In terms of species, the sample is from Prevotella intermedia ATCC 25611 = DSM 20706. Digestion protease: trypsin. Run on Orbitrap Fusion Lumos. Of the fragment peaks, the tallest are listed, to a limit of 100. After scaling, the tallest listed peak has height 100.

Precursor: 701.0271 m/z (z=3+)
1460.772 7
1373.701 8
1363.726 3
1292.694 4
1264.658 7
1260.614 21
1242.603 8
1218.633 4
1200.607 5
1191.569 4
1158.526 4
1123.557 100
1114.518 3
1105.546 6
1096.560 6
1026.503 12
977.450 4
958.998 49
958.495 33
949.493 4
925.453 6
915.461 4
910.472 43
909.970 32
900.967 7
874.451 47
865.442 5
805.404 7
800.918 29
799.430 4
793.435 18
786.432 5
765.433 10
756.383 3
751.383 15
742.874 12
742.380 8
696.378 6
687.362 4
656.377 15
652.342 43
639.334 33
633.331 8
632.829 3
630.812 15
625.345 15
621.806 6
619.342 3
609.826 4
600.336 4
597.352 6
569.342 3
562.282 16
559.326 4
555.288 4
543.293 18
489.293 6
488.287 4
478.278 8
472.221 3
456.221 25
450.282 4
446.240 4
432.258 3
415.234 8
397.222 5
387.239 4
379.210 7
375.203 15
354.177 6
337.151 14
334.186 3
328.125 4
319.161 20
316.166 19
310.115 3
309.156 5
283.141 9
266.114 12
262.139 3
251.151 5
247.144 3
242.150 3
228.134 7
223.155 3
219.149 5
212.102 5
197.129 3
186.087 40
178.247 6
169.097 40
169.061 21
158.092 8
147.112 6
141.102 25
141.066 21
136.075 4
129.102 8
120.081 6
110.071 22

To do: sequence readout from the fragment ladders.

The neutral mass calculated from the precursor m/z 701.0271 and charge 3+ is 2100.059 Da.

y series from the C-terminal end, starting value H2O + H+ (19.018):
y1 147.112: +128.094 = K
y2 262.139: +115.027 = D
y3 319.161: +57.022 = G
y4 456.221: +137.060 = H
y5 555.288: +99.067 = V
y6 652.342: +97.054 = P
y7 765.433: +113.091 = L/I
y8 925.453: +160.020 = C(+57.02)
y9 1026.503: +101.050 = T
y10 1123.557: +97.054 = P
y11 1260.614: +137.057 = H
y12 1373.701: +113.087 = L/I
Last y -> MH+ (whole peptide): 727.37 = an unread stretch

b series, read from the N-terminus, beginning at a proton (1.007):
b2 186.087: +185.080 = a gap that may be A + N, or G + Q (this step gives no order)
b3 283.141: +97.054 = P
b4 354.177: +71.036 = A

Between the cleavages of b 354.177 and y 1373.701, by the precursor mass: 374.20 = an unread stretch

Result: [185.080 Da]PA[374.20 Da]LHPTC(+57.02)LPVHGDK, incomplete where a mass is shown. I and L are not distinguished.

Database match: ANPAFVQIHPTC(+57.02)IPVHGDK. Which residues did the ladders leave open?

185.080 = AN (calculated 185.080)
374.20 = FVQ (calculated 374.195)
Peptide mass: 2100.057 Da (calculated).

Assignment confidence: very strong
Annotated peaks: 147.112 y1 | 262.139 y2 | 319.161 y3 | 456.221 y4 | 555.288 y5 | 652.342 y6 | 765.433 y7 | 925.453 y8 | 1026.503 y9 | 1123.557 y10 | 562.282 y10++ | 1260.614 y11 | 630.812 y11++ | 1373.701 y12 | 751.383 y13++ | 800.918 y14++ | 874.451 y15++ | 909.970 y16++ | 958.495 y17++ | 639.334 y17+++ | 186.087 b2 | 283.141 b3 | 354.177 b4 | 129.102 y1-H2O | 1105.546 y10-H2O | 1242.603 y11-H2O | 621.806 y11-H2O++ | 742.380 y13-H2O++ | 742.874 y13-NH3++ | 865.442 y15-H2O++ | 900.967 y16-H2O++ | 949.493 y17-H2O++ | 169.061 b2-NH3 | 266.114 b3-NH3 | 337.151 b4-NH3 | 158.092 a2 | 141.102 int(PA-CO) | 169.097 int(PA) | 197.129 int(PV) | 212.102 int(NP) | 219.149 int(FV-CO) | 223.155 int(IH-CO) | 228.134 int(VQ) | 242.150 int(QI) | 247.144 int(FV) | 251.151 int(IH) | 310.115 int(HGD) | 316.166 int(PAF) | 334.186 int(PVH) | 375.203 int(FVQ) | 379.210 int(QIH) | 415.234 int(PAFV) | 446.240 int(AFVQ) | 472.221 int(PTC(+57.02)I) | 478.278 int(VQIH) | 488.287 int(FVQI) | 543.293 int(PAFVQ) | 656.377 int(PAFVQI) | 110.071 imm. H | 120.081 imm. F | 910.472 y16++ isotope | 958.998 y17++ isotope